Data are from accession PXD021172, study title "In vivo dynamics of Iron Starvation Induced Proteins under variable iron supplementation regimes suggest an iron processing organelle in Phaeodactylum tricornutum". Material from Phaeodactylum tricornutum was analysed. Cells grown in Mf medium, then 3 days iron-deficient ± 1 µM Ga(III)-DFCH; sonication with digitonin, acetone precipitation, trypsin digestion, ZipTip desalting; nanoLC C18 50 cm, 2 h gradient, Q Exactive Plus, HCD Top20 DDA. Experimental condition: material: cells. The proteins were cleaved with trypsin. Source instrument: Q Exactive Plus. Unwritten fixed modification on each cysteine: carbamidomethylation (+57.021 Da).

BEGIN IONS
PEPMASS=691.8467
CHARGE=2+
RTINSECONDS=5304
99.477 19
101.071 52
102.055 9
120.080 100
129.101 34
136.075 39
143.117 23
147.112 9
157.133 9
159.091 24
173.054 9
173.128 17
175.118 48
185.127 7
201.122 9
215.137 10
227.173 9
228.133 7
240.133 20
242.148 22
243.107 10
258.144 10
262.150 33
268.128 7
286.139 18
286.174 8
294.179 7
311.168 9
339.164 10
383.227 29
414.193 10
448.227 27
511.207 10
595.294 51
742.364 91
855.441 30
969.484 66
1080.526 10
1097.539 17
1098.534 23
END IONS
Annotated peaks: y1 = 175.12, y2 = 262.15, y3 = 448.23, y4 = 595.29, y5 = 742.36, y6 = 855.44, y7 = 969.48, y8 = 1097.54, b2 = 173.05, b3 = 286.14, b4 = 414.19, y8-NH3 = 1080.53, b3-H2O = 268.13, b5-NH3 = 511.21, a3 = 258.14, int. NL = 228.13, int. LQ = 242.15, int. QN = 243.11, Imm-Q = 101.07, Imm-F = 120.08, Imm-W = 159.09, y8 isotope = 1098.53
Proposed peptides:
#1 N[+0.9840]GLQNLFFWSR (98%)
Mods: deamidation on N1
Molecular formula: C65H91N17O17
Theoretical neutral mass: 1381.6779 Da
Precursor error: +0.7 ppm
Explained intensity: 71%
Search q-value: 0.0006
Precursor neutral mass: 1381.679 Da
Stretches of unproven order: N1-G2